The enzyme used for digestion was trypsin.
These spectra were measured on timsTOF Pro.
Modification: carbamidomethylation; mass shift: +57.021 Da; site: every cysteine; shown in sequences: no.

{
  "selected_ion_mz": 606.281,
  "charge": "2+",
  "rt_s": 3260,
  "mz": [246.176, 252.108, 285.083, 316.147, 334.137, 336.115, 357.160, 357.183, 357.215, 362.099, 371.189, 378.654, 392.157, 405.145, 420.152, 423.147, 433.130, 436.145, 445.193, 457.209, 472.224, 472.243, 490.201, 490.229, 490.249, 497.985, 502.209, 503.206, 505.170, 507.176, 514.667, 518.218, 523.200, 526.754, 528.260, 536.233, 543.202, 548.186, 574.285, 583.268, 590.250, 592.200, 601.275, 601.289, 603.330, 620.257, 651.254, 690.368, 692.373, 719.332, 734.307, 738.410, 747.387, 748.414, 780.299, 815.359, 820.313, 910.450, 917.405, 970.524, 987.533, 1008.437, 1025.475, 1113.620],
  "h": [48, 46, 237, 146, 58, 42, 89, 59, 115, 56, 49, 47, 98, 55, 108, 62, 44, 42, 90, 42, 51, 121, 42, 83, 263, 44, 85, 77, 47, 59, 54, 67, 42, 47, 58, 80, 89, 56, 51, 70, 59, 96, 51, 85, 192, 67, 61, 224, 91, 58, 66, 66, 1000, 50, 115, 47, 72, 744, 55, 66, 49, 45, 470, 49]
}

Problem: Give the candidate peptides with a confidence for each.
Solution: WDYGSLDEVK
Conf.: firm
Next best: none

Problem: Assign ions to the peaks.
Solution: int. SLD at 316.147 | y3-18 at 357.215 | int. DYGS at 423.147 | int. SLDE at 445.193 | y4-18 at 472.243 | y4 at 490.249 | y5 at 603.330 | y6 at 690.368 | y7 at 747.387 | y8 at 910.450 | y9 at 1025.475

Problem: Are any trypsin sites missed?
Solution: No missed cleavages.

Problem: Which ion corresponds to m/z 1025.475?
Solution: The signal at m/z 1025.475 is annotated y9: the last 9 residues (DYGSLDEVK), charge 1+.